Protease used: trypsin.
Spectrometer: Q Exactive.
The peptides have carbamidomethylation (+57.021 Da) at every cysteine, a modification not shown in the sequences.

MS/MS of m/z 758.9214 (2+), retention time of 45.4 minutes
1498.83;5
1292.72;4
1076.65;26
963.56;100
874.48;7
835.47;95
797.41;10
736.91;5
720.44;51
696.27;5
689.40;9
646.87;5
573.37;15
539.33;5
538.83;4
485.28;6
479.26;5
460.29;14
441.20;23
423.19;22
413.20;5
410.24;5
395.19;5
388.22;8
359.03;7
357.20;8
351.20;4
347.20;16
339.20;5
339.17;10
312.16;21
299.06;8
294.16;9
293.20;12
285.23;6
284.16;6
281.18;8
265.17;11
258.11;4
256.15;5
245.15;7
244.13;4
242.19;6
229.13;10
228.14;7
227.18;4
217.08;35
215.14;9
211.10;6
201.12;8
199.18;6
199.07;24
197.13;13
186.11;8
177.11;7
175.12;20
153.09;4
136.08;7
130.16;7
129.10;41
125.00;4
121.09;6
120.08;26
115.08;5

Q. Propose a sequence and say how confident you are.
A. [Gln->pyro-Glu]-QISEIKDFLLTAR
Assignment confidence: very strong, 99%

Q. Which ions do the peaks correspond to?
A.
* 120.08 = imm. F
* 175.12 = y1
* 197.13 = a2
* 199.07 = internal SE-H2O
* 199.18 = internal LL-CO
* 201.12 = internal IS
* 217.08 = internal SE
* 227.18 = internal LL
* 229.13 = y2-NH3
* 242.19 = internal IK
* 244.13 = internal KD
* 284.16 = a3
* 312.16 = b3
* 347.20 = y3
* 413.20 = a4
* 423.19 = b4-H2O
* 441.20 = b4
* 460.29 = y4
* 538.83 = y9++
* 539.33 = y9++ isotope
* 573.37 = y5
* 646.87 = y11++
* 720.44 = y6
* 797.41 = b7
* 835.47 = y7
* 963.56 = y8
* 1076.65 = y9
* 1292.72 = y11

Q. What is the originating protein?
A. 60S ribosomal protein L38 (LOC112280893, A9TGW1, Physcomitrium patens), residues 4 to 16; it is shared, with other genes numbering 2.

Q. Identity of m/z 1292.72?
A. m/z 1292.72 is due to y11, that is, the last 11 residues (SEIKDFLLTAR), charge 1+.

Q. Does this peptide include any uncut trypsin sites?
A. After K6; 1 in total.